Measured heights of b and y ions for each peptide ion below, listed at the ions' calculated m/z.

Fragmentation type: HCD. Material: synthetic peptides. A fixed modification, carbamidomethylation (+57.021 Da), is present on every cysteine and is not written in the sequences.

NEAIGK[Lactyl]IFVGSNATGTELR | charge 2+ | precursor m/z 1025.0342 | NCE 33
175.1190 <100> [y1]
244.0928 <24> [b2]
288.2030 <57> [y2]
315.1299 <20> [b3]
417.2456 <17> [y3]
428.2140 <53> [b4]
1364.7168 <40> [y13]
1531.7751 <14> [b15]

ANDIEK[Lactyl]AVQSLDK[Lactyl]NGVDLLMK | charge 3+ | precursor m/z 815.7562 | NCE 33
147.1128 <94> [y1]
186.0873 <35> [b2]
278.1533 <81> [y2]
301.1143 <85> [b3]
372.1821 <10> [b6++]
391.2374 <25> [y3]
504.3214 <33> [y4]
543.2409 <17> [b5]
619.3484 <45> [y5]
718.4167 <17> [y6]
743.3570 <46> [b6]
775.4382 <84> [y7]
814.3941 <100> [b7]
889.4811 <99> [y8]
913.4625 <26> [b8]
1089.5973 <92> [y9]
1128.5531 <12> [b10]
1187.6122 <26> [y20++]
1204.6241 <86> [y10]
1317.7083 <25> [y11]
1404.7402 <37> [y12]

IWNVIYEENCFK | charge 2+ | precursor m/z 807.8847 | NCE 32
147.1128 <20> [y1]
294.1812 <13> [y2]
300.1707 <100> [b2]
414.2136 <92> [b3]
454.2119 <21> [y3]
495.2053 <1> [y7++]
513.2820 <23> [b4]
551.7473 <1> [y8++]
568.2548 <24> [y4]
601.2816 <4> [y9++]
626.3661 <3> [b5]
697.2974 <24> [y5]
826.3400 <27> [y6]
918.4720 <2> [b7]
989.4033 <83> [y7]
1047.5145 <2> [b8]
1102.4874 <70> [y8]
1161.5575 <1> [b9]
1201.5558 <17> [y9]
1315.5988 <32> [y10]
1321.5881 <1> [b10]

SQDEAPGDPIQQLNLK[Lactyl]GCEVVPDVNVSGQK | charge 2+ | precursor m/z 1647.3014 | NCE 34
147.1128 <3> [y1]
332.1928 <7> [y3]
419.2249 <26> [y4]
518.2933 <10> [y5]
531.2045 <6> [b5]
632.3362 <20> [y6]
731.4046 <20> [y7]
943.4843 <100> [y9]
1042.5527 <20> [y10]
1270.6637 <4> [y12]

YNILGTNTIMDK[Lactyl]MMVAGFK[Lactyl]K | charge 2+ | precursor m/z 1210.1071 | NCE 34
147.1128 <2> [y1]
278.1135 <100> [b2]
347.2289 <22> [y2]
391.1976 <25> [b3]
494.2973 <5> [y3]
504.2816 <1> [b4]
551.3188 <23> [y4]
622.3559 <29> [y5]
721.4243 <12> [y6]
852.4648 <11> [y7]
877.4414 <1> [b8]
983.5052 <8> [y8]
1183.6213 <7> [y9]
1298.6483 <7> [y10]
1429.6888 <12> [y11]
1542.7728 <4> [y12]
1643.8206 <3> [y13]
1757.8634 <2> [y14]
1858.9111 <1> [y15]
1915.9326 <2> [y16]

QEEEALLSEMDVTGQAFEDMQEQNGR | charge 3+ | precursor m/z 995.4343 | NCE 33
175.1190 <45> [y1]
232.1404 <23> [y2]
258.1085 <30> [b2]
346.1833 <34> [y3]
474.2419 <29> [y4]
516.1936 <11> [b4]
587.2308 <17> [b5]
603.2845 <54> [y5]
700.3148 <36> [b6]
731.3431 <35> [y6]
813.3989 <21> [b7]
862.3836 <69> [y7]
977.4105 <60> [y8]
978.4147 <19> [y17++]
1106.4531 <58> [y9]
1253.5215 <100> [y10]
1324.5586 <49> [y11]
1509.6387 <17> [y13]
1610.6864 <15> [y14]

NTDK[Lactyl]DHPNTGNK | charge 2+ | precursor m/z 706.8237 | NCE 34
147.1128 <100> [y1]
216.0979 <21> [b2]
261.1557 <16> [y2]
318.1772 <9> [y3]
392.1670 <6> [b6++]
419.2249 <23> [y4]
630.3206 <62> [y6]

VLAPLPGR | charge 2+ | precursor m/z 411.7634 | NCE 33
175.1190 <32> [y1]
213.1598 <67> [b2]
221.6423 <1> [y4++]
232.1404 <2> [y2]
270.1686 <20> [y5++]
284.1969 <4> [b3]
305.6872 <2> [y6++]
329.1932 <72> [y3]
442.2773 <17> [y4]
539.3300 <100> [y5]
610.3671 <79> [y6]
723.4512 <10> [y7]